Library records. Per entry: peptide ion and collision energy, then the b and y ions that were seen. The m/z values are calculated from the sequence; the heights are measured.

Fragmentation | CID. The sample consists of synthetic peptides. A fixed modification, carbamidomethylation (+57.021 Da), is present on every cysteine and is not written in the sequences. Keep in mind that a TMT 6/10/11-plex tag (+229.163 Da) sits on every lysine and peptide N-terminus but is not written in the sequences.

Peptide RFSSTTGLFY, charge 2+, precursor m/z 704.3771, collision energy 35
```
m/z=329.15, intensity=140, annotation=y2+
m/z=386.27, intensity=20, annotation=b1+
m/z=455.25, intensity=20, annotation=b6++
m/z=483.76, intensity=260, annotation=b7++
m/z=533.34, intensity=10, annotation=b2+
m/z=540.31, intensity=850, annotation=b8++
m/z=600.30, intensity=250, annotation=y5+
m/z=613.84, intensity=1000, annotation=b9++
m/z=620.37, intensity=10, annotation=b3+
m/z=808.45, intensity=20, annotation=b5+
m/z=909.50, intensity=30, annotation=b6+
m/z=966.52, intensity=130, annotation=b7+
m/z=1079.60, intensity=390, annotation=b8+
m/z=1226.67, intensity=40, annotation=b9+
```

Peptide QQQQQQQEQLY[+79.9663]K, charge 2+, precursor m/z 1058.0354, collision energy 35
```
m/z=358.23, intensity=260, annotation=b1+
m/z=376.28, intensity=400, annotation=y1+
m/z=486.29, intensity=310, annotation=b2+
m/z=614.35, intensity=500, annotation=b3+
m/z=619.31, intensity=670, annotation=y2+
m/z=623.31, intensity=10, annotation=y7++
m/z=687.34, intensity=20, annotation=y8++
m/z=732.39, intensity=470, annotation=y3+
m/z=742.40, intensity=650, annotation=b4+
m/z=751.37, intensity=20, annotation=y9++
m/z=815.40, intensity=40, annotation=y10++
m/z=860.45, intensity=30, annotation=y4+
m/z=870.46, intensity=840, annotation=b5+
m/z=879.42, intensity=30, annotation=y11++
m/z=989.49, intensity=150, annotation=y5+
m/z=998.52, intensity=800, annotation=b6+
m/z=1117.55, intensity=20, annotation=y6+
m/z=1126.58, intensity=630, annotation=b7+
m/z=1255.62, intensity=1000, annotation=b8+
m/z=1373.67, intensity=10, annotation=y8+
m/z=1383.68, intensity=560, annotation=b9+
m/z=1496.77, intensity=580, annotation=b10+
m/z=1739.80, intensity=350, annotation=b11+
m/z=1757.84, intensity=70, annotation=y11+
```

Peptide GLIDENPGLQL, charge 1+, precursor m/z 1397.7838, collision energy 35
```
m/z=400.28, intensity=30, annotation=b2+
m/z=513.36, intensity=70, annotation=b3+
m/z=527.32, intensity=40, annotation=y5+
m/z=628.39, intensity=610, annotation=b4+
m/z=757.43, intensity=300, annotation=b5+
m/z=871.47, intensity=1000, annotation=b6+
m/z=968.53, intensity=60, annotation=b7+
m/z=1025.55, intensity=190, annotation=b8+
m/z=1111.60, intensity=10, annotation=y10+
m/z=1138.63, intensity=500, annotation=b9+
m/z=1266.69, intensity=660, annotation=b10+
```

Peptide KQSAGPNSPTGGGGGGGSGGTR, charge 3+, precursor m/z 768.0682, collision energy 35
```
m/z=294.22, intensity=20, annotation=b1++
m/z=358.25, intensity=40, annotation=b2++
m/z=390.21, intensity=40, annotation=y4+
m/z=401.76, intensity=160, annotation=b3++
m/z=437.28, intensity=180, annotation=b4++
m/z=438.70, intensity=20, annotation=y12++
m/z=465.79, intensity=260, annotation=b5++
m/z=477.24, intensity=30, annotation=y5+
m/z=489.22, intensity=20, annotation=y13++
m/z=514.32, intensity=70, annotation=b6++
m/z=534.26, intensity=30, annotation=y6+
m/z=537.75, intensity=240, annotation=y14++
m/z=571.34, intensity=750, annotation=b7++
m/z=581.27, intensity=80, annotation=y15++
m/z=587.43, intensity=70, annotation=b1+
m/z=591.28, intensity=80, annotation=y7+
m/z=614.86, intensity=780, annotation=b8++
m/z=638.29, intensity=10, annotation=y16++
m/z=648.31, intensity=80, annotation=y8+
m/z=663.38, intensity=60, annotation=b9++
m/z=686.81, intensity=90, annotation=y17++
m/z=705.33, intensity=210, annotation=y9+
m/z=713.91, intensity=390, annotation=b10++
m/z=715.49, intensity=70, annotation=b2+
m/z=742.42, intensity=230, annotation=b11++
m/z=750.84, intensity=80, annotation=y19++
m/z=770.93, intensity=20, annotation=b12++
m/z=799.44, intensity=80, annotation=b13++
m/z=802.52, intensity=50, annotation=b3+
m/z=819.37, intensity=220, annotation=y11+
m/z=827.95, intensity=30, annotation=b14++
m/z=856.46, intensity=40, annotation=b15++
m/z=858.39, intensity=20, annotation=y21++
m/z=873.56, intensity=200, annotation=b4+
m/z=876.39, intensity=360, annotation=y12+
m/z=884.97, intensity=50, annotation=b16++
m/z=913.48, intensity=50, annotation=b17++
m/z=930.58, intensity=230, annotation=b5+
m/z=957.00, intensity=60, annotation=b18++
m/z=977.44, intensity=190, annotation=y13+
m/z=985.51, intensity=30, annotation=b19++
m/z=1014.02, intensity=60, annotation=b20++
m/z=1027.63, intensity=20, annotation=b6+
m/z=1064.54, intensity=140, annotation=b21++
m/z=1074.49, intensity=1000, annotation=y14+
m/z=1141.67, intensity=110, annotation=b7+
m/z=1161.52, intensity=120, annotation=y15+
m/z=1228.70, intensity=130, annotation=b8+
m/z=1275.57, intensity=30, annotation=y16+
m/z=1372.62, intensity=50, annotation=y17+
m/z=1429.64, intensity=50, annotation=y18+
m/z=1500.68, intensity=20, annotation=y19+
m/z=1715.77, intensity=10, annotation=y21+
```